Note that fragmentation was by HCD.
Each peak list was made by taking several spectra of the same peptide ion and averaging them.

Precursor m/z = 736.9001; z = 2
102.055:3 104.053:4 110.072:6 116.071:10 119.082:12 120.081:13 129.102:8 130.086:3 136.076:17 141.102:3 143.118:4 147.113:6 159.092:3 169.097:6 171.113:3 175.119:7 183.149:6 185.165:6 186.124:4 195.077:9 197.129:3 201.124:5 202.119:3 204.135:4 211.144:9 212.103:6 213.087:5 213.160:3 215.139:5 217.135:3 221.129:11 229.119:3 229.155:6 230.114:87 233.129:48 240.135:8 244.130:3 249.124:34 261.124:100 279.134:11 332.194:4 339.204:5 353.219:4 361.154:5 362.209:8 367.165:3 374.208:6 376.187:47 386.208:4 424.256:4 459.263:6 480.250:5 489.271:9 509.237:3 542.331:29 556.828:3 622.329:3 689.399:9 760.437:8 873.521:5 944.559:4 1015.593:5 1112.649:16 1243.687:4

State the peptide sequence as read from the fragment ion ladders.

Taking the precursor at m/z 736.9001 with its charge of 2+, we get a neutral mass of 1471.786 Da.

y ladder from the C-terminus, baseline water + proton = 19.018:
y1 147.113: +128.095 = K
y2 204.135: +57.022 = G
y3 332.194: +128.059 = Q
y5 542.331: +210.137 = a gap that may be L/I + P (this step gives no order)
y6 689.399: +147.068 = F
y7 760.437: +71.038 = A
y8 873.521: +113.084 = L/I
y9 944.559: +71.038 = A
y10 1015.593: +71.034 = A
y11 1112.649: +97.056 = P
y12 1243.687: +131.038 = M
Intact peptide (MH+) less the final y ion: 229.11 = a gap that may be Q + T (this step gives no order)

Series: b; read from: N-terminus; start: a proton (1.007):
b2 230.114: +229.107 = a gap that may be Q + T (this step gives no order)
b3 361.154: +131.040 = M

Combined: <gap 229.107>MPAALAF<gap 210.137>QGK. These steps give only the mass of each gap. Any L could be I.

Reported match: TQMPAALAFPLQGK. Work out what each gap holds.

- TQ: calculated 229.106, observed 229.107
- PL: calculated 210.137, observed 210.137
Total: 1471.786 Da calculated, 1471.786 Da from the precursor.

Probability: 0.99
Interpreted peaks: y1 147.113 | y2 204.135 | y3 332.194 | y5 542.331 | y6 689.399 | y7 760.437 | y8 873.521 | y9 944.559 | y10 1015.593 | y11 1112.649 | y11++ 556.828 | y12 1243.687 | b2 230.114 | b3 361.154 | y1-H2O 129.102 | y1-NH3 130.086 | y2-H2O 186.124 | b2-H2O 212.103 | b2-NH3 213.087 | a2 202.119 | PAA internal 240.135 | PLQ internal 339.204 | PAAL internal 353.219 | PAALA internal 424.256 | Imm-M 104.053 | Imm-F 120.081